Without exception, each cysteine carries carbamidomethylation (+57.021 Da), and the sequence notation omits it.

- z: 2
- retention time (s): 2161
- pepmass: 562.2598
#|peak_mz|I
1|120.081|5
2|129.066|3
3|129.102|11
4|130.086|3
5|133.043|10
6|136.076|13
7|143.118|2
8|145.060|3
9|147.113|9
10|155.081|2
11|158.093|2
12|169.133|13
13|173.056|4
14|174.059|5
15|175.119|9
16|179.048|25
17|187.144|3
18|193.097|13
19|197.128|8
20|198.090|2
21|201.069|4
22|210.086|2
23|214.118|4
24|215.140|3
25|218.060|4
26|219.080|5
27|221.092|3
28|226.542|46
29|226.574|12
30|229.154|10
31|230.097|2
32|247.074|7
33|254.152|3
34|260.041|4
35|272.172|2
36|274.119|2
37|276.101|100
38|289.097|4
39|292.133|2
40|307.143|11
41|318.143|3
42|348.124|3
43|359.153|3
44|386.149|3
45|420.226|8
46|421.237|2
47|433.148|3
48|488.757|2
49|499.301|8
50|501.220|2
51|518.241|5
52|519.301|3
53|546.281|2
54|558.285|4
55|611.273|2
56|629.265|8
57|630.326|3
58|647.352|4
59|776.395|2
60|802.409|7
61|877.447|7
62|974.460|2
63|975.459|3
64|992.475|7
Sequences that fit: {"MDTEQVLCK": "99%"}
PTMs: only the fixed ones
Calculated mass: 1122.5049 Da
Intensity explained: 21%
Backbone bonds with an ion: 8 of 8
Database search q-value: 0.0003
Protein: Acetate kinase (ackA, A0ABX5QPL8)
Precursor neutral mass: 1122.505 Da
Termini: one end was not made by the enzyme
Ions assigned:
ion	m/z
y1	147.113
y2	307.143
y3	420.226
y4	519.301
y5	647.352
y6	776.395
y7	877.447
y8	992.475
b2	247.074
b3	348.124
y1-H2O	129.102
y1-NH3	130.086
y5-NH3	630.326
y8-H2O	974.460
y8-NH3	975.459
a2	219.080
immonium C(cam)	133.043

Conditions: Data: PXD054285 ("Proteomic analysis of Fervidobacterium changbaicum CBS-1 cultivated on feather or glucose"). In terms of species, the sample is from Fervidobacterium changbaicum. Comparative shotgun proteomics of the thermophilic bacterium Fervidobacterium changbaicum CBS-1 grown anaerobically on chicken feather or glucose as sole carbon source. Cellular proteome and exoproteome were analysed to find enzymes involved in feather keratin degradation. Enzyme used for proteolysis: trypsin. What were the spectra measured on? Orbitrap Exploris 480.